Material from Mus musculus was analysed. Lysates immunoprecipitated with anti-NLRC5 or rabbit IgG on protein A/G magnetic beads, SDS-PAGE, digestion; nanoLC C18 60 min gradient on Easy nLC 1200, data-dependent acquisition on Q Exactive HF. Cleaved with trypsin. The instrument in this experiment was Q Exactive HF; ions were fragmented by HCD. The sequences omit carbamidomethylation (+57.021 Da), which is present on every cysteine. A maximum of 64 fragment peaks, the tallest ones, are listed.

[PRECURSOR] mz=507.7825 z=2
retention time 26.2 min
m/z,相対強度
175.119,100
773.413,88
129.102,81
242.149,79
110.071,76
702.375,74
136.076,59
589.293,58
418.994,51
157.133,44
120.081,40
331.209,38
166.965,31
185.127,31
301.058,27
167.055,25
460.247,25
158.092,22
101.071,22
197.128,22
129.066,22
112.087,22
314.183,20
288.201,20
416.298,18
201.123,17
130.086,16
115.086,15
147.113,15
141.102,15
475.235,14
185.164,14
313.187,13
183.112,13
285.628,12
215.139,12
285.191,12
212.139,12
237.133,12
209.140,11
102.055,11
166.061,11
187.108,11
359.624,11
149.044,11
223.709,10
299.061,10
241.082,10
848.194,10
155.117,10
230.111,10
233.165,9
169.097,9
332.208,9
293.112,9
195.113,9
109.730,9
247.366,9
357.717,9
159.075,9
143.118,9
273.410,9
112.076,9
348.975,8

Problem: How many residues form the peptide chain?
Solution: A total of 9 residues.

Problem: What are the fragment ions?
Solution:
- 101.071: a2
- 102.055: imm. E
- 112.087: imm. R-NH3
- 129.066: b2
- 158.092: y1-NH3
- 175.119: y1
- 242.149: b3
- 285.191: a4
- 313.187: b4
- 314.183: y2-NH3
- 331.209: y2
- 460.247: y3
- 589.293: y4
- 702.375: y5
- 773.413: y6

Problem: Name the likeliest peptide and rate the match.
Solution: GALALEEK(fo)R - 90%